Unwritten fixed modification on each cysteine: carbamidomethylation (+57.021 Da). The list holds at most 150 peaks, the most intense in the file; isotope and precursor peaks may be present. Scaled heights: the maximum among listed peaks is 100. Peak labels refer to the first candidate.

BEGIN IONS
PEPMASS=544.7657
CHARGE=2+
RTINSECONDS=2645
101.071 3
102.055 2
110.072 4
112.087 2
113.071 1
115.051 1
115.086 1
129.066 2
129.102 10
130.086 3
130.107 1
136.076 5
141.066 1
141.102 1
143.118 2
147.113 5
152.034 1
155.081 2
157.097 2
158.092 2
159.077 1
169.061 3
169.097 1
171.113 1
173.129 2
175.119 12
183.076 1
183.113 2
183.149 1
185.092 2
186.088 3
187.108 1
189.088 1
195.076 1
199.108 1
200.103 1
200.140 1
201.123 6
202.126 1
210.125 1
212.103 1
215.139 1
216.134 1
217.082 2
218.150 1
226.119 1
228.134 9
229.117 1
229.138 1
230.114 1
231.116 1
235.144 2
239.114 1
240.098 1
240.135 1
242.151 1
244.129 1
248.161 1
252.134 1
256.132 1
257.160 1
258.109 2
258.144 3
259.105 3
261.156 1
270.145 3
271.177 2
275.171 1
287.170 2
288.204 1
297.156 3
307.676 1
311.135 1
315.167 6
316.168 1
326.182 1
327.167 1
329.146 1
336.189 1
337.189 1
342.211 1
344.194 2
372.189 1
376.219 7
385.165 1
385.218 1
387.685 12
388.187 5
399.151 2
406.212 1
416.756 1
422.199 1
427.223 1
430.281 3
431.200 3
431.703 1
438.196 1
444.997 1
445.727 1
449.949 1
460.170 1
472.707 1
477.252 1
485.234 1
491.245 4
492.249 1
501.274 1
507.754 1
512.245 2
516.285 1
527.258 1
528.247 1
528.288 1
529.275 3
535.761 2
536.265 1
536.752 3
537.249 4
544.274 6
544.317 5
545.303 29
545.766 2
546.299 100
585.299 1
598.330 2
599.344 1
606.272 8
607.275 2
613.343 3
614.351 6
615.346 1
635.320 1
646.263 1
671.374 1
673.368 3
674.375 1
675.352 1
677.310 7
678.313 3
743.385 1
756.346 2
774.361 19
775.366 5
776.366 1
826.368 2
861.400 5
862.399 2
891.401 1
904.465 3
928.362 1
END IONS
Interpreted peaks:
147.113  y1 +K
218.150  y2 +A
275.171  y3 +G
376.219  y4 +T
491.245  y5 +D
606.272  y6 +N(deam)
677.310  y7 +A
774.361  y8 +P
387.685  y8(2+)
861.400  y9 +S
431.200  y9(2+)
115.051  b2 +GG
228.134  b3 +L
315.167  b4 +S
129.102  y1-H2O
130.086  y1-NH3
201.123  y2-NH3
257.160  y3-H2O
258.144  y3-NH3
756.346  y8-H2O
422.199  y9-H2O(2+)
210.125  b3-H2O
297.156  b4-H2O
200.140  a3
287.170  a4
535.761  parent-H2O(2+)
101.071  internal GA-CO
129.066  internal GA
141.066  internal TG-H2O
141.102  internal PA-CO
143.118  internal GL-CO
157.097  internal SP-CO
159.077  internal TG
169.097  internal PA
171.113  internal GL
185.092  internal SP
189.088  internal DT-CO
212.103  internal TGA-H2O
217.082  internal DT
230.114  internal TGA
399.151  internal PAN(deam)D
130.107  y1-H2O 13C
202.126  y2-NH3 13C
229.138  b3 13C
316.168  b4 13C
388.187  y8(2+) 13C
431.703  y9(2+) 13C
492.249  y5 13C
536.265  parent-H2O(2+) 13C
607.275  y6 13C
678.313  y7 13C
775.366  y8 13C
776.366  y8 13C2
862.399  y9 13C
Possible peptides:
1) GGLSPAN(deam)DTGAK (confidence 99%)
Chemical formula: C44H73N13O19; Calculated mass: 1087.5146 Da; Protein: Glycylpeptide N-tetradecanoyltransferase 1 (NMT1, P30419); Organism: Homo sapiens; Measured neutral mass: 1087.517 Da; Residues whose order the peaks leave open: none

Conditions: The biological material was derived from Homo sapiens. Experimental condition: strain: primary erythroid progenitor (CFU-E) cells; material: whole cell lysate; clinical group: healthy donor; treatment: unstimulated, growth factor deprived; method: label-free LC-MS/MS, Q Exactive. The proteins underwent trypsin digestion. The experiment used HCD for fragmentation.